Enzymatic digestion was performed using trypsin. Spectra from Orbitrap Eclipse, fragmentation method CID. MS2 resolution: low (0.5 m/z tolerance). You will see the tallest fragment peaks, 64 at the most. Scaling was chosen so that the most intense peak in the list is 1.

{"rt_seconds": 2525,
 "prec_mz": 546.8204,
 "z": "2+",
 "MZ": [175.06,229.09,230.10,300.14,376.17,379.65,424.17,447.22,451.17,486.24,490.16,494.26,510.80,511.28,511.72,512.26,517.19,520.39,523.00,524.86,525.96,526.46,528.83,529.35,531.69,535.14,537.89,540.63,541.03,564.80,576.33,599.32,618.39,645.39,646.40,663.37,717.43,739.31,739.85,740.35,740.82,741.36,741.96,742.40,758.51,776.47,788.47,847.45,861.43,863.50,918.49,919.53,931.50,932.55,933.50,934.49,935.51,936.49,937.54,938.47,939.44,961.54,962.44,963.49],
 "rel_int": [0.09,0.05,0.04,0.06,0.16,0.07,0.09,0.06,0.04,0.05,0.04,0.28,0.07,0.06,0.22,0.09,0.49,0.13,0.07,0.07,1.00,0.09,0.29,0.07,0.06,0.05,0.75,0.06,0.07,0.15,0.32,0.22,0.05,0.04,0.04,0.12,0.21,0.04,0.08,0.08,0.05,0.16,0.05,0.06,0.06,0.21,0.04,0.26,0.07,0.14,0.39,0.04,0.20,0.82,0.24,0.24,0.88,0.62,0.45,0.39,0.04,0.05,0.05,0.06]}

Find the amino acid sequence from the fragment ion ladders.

The 2+ precursor at m/z 546.8204 corresponds to a neutral mass of 1091.626 Da.

The y series goes from the C-terminus, and its starting value is water plus a proton (19.018):
y1 175.06: +156.04 = R
y? 517.19: +342.13 = a mass that would fit R + W
y? 646.40: +129.21 = E
y? 717.43: +71.03 = A
From the last y ion to the intact peptide (MH+): 375.20 = A with the terminal +304.21

b series from the N-terminal end, starting value H+ (1.007):
b1 376.17: +375.16 = A with the terminal +304.21
b2 447.22: +71.05 = A
b3 576.33: +129.11 = E
b4 663.37: +87.04 = S
b5 776.47: +113.10 = L/I
b6 847.45: +70.98 = A
b7 918.49: +71.04 = A
From the last b ion up to MH+ less water: 156.13 = R

The matching peptide is [TMTpro]-AAESIAAR; 1091.626 Da is its calculated mass. Telling L from I takes more than these masses.

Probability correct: 99%
What each peak is:
y1+: 175.06
y2-NH3+: 229.09
y3-NH3+: 300.14
b1+: 376.17
b2+: 447.22
y5+: 517.19
parent-H2O++: 537.89
b3+: 576.33
b4-H2O+: 645.39
y6+: 646.40
b4+: 663.37
y7+: 717.43
b5-H2O+: 758.51
b5+: 776.47
b6+: 847.45
b7+: 918.49
b7+ 13C: 919.53